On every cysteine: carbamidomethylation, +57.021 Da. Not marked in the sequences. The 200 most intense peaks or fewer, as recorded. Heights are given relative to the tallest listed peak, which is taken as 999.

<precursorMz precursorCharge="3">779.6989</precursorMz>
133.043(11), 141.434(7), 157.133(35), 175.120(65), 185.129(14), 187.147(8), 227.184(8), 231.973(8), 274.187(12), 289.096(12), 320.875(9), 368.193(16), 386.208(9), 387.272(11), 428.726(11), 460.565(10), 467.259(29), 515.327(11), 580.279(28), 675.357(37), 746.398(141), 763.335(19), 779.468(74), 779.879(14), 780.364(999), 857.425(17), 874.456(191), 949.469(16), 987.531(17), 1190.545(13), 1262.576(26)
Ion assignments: 175.120 y1, 274.187 y2, 387.272 y3, 515.327 y4, 675.357 y5, 746.398 y6, 874.456 y7, 987.531 y8, 1262.576 y10, 185.129 b2, 386.208 b4, 857.425 y7-NH3, 368.193 b4-H2O, 467.259 b5-H2O, 157.133 a2, 289.096 internal-CQ, 133.043 immonium C(cam)
Peptide call: AINSVSTGESEDCIQACQLVR
ID confidence: high, 99%
Modified residues: only the fixed ones
Share of listed intensity explained: 35%
Bonds covered: 11 of 20
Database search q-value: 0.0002
Species: Trichoplusia ni
Order not shown by the fragments: A1-I2, N3-S4, V5-E11, D12-C13

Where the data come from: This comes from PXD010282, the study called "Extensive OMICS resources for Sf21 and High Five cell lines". Species in the dataset: Spodoptera frugiperda and Trichoplusia ni. Sample details: strain: High Five; material: cells; extract: tryptic peptides, high pH reversed-phase prefractionated; method: MaxQuant Andromeda peak list, HCD FTMS. Proteins were proteolysed with trypsin. These are deconvoluted peaks, so an ion of higher charge, the precursor included, can appear at its 1+ m/z.